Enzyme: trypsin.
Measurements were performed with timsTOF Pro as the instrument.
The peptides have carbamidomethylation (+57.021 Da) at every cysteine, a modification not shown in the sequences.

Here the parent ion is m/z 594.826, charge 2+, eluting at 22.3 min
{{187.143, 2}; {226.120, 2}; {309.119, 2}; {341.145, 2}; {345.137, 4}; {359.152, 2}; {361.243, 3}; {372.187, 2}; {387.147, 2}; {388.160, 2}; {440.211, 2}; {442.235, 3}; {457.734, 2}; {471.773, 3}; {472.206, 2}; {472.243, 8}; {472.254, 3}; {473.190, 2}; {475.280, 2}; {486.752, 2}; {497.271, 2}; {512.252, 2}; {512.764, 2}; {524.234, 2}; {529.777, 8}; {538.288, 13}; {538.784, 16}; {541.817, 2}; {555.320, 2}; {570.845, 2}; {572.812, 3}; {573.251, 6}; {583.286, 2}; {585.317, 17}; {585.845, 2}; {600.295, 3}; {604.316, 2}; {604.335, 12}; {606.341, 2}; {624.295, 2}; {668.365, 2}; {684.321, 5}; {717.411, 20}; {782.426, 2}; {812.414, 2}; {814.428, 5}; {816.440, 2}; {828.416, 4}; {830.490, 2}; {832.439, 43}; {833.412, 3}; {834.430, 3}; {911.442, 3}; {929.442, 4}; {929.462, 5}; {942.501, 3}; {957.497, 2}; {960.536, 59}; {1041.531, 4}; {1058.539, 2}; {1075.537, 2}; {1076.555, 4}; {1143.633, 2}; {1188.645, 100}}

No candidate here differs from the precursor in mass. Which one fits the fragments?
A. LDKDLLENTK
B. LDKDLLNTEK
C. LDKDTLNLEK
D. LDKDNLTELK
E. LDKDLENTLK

(E)

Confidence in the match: confident
What each peak is: y3+ = 361.243, y4+ = 475.280, y5+ = 604.335, y6+ = 717.411, y7+ = 832.439, y8+ = 960.536, y9++ = 538.288, b4+ = 472.243, b5+ = 585.317, b7+ = 828.416, b8+ = 929.462, y7-H2O+ = 814.428, y8-H2O++ = 471.773, y8-NH3++ = 472.254, y9-NH3+ = 1058.539, y9-NH3++ = 529.777, b8-H2O+ = 911.442, b9-H2O++ = 512.764, parent+ = 1188.645, DLEN internal = 472.206